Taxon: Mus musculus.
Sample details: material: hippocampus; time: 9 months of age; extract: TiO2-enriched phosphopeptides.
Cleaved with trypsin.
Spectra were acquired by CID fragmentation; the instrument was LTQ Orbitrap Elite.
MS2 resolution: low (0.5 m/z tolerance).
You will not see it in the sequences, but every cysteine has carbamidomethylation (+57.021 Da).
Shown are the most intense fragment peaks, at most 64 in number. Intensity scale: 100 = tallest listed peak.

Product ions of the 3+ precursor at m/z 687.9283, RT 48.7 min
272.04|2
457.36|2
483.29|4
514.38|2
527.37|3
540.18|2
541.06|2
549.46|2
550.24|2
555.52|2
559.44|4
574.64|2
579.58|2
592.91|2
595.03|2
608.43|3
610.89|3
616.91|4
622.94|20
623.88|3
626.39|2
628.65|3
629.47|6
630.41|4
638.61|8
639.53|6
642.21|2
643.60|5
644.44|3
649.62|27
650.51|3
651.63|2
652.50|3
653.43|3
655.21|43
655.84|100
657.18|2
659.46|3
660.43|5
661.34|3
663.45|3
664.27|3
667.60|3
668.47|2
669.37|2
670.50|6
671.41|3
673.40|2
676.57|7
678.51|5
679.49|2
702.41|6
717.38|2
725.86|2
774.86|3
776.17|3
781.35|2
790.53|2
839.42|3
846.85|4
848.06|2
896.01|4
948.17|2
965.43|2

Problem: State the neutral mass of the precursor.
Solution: In daltons, 2060.763, from (m/z − 1.00728) × 3.

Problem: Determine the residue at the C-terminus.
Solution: It is arginine (R).

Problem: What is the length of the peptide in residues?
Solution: Peptide length = 18 residues.

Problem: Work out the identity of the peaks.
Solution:
655.21 p-H3PO4+++
629.47 y5
846.85 b16-H3PO4++
610.89 b12-H3PO4++
839.42 b15++
774.86 b14++
725.86 b14-H3PO4++
717.38 b13++
272.04 y2
457.36 b9++

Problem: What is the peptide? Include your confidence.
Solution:
* [Gln->pyro-Glu]-QGGGDHQIHS[Phospho]AS[Phospho]DDEIPR 99%